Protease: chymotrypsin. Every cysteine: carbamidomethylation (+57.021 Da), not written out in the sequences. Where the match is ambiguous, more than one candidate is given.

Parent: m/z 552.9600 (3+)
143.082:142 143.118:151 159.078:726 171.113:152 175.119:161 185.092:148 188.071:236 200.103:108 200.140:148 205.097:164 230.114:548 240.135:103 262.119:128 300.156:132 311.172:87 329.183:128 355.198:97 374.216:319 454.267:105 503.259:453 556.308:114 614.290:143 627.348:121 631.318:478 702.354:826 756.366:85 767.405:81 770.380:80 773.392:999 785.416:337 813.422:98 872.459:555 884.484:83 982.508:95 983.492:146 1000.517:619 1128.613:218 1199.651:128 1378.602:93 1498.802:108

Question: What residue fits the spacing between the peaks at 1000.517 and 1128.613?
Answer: The gap equals 128.096 and corresponds to lysine (K), which has a residue mass of 128.095.

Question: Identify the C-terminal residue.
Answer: Arginine, symbol R.

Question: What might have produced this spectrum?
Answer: SAAVEAKQVAAQEAQR
Conf.: firm, 99%

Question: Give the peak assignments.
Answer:
y(7) 773.392
y(6) 702.354
b(2) 159.078
y(9) 1000.517
y(8) 872.459
b(3) 230.114
y(5) 631.318
y(4) 503.259
b(8) 785.416
y(3) 374.216
y(10) 1128.613
y(1) 175.119
AV internal 171.113
AV-CO internal 143.118
AK internal 200.140
y(9)-NH3 983.492
y(5)-NH3 614.290
AA internal 143.082
AVE internal 300.156
b(4) 329.183
y(11) 1199.651
AQ internal 200.103
y(14) 1498.802
y(9)-H2O 982.508
b(4)-H2O 311.172
y(7)-NH3 756.366
b(9) 884.484
b(8)-H2O 767.405

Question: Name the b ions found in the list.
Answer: b2, b3, b4, b8 and b9.